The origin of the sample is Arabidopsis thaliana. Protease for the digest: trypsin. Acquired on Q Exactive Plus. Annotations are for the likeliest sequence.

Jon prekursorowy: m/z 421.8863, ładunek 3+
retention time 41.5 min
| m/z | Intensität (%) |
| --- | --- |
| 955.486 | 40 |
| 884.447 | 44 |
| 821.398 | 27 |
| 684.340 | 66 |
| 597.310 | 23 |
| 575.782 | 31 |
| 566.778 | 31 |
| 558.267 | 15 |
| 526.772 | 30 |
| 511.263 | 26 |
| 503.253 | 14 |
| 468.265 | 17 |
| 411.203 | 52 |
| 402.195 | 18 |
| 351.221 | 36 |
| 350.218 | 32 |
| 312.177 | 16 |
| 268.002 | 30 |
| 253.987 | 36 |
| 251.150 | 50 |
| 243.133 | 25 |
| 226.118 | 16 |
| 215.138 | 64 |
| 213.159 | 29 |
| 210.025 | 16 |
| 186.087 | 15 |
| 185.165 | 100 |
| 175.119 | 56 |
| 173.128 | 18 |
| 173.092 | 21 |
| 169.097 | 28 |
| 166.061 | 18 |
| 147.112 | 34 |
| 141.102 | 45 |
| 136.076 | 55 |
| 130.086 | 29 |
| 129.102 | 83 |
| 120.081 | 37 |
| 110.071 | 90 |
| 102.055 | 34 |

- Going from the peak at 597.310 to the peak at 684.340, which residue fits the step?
  The peaks are 87.030 apart, matching serine (S) with residue mass 87.032.

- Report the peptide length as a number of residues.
  The peptide is 11 residues long.

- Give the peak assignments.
  y1 = 175.119, y2 = 312.177, y4 = 468.265, y5 = 597.310, y6 = 684.340, y7 = 821.398, y7 2+ = 411.203, y9 2+ = 511.263, y10 2+ = 575.782, b2 = 243.133, y7-H2O 2+ = 402.195, y10-H2O 2+ = 566.778, a2 = 215.138, imm(E) = 102.055, imm(H) = 110.071

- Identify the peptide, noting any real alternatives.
  1. LESLHSEGVHR, secure